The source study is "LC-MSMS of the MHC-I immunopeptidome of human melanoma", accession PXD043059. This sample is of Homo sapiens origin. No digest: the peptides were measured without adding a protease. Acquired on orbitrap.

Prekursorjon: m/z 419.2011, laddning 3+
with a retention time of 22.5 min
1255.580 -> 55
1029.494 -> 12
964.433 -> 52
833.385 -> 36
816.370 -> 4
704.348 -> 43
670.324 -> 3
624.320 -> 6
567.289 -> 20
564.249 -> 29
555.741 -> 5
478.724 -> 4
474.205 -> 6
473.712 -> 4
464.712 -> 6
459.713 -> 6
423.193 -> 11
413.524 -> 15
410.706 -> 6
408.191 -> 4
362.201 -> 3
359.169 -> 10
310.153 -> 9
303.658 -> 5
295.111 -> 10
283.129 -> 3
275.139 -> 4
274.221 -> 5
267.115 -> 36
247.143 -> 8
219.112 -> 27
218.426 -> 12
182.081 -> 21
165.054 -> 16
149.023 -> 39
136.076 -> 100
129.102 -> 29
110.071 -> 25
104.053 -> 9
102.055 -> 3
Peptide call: KYMEHRQTY, secure, 99%
Modified residues: none | Chemical formula: C55H82N16O16S | Monoisotopic mass: 1254.5815 Da | Bonds covered: 7 of 8 | Protein match: Histone acetyltransferase KAT7 (KAT7, O95251) | Protein's organism: Homo sapiens
Peak labels: 102.055 -> imm(E), 104.053 -> imm(M), 110.071 -> imm(H), 136.076 -> imm(Y), 182.081 -> y1, 267.115 -> int(YM-CO), 275.139 -> b2-NH3, 283.129 -> y2, 295.111 -> int(YM), 408.191 -> y6-H2O 2+, 413.524 -> precursor-NH3 3+, 473.712 -> y7-H2O 2+, 474.205 -> y7-NH3 2+, 478.724 -> b7-NH3 2+, 555.741 -> y8-NH3 2+, 564.249 -> y8 2+, 567.289 -> y4, 704.348 -> y5, 816.370 -> y6-NH3, 833.385 -> y6, 964.433 -> y7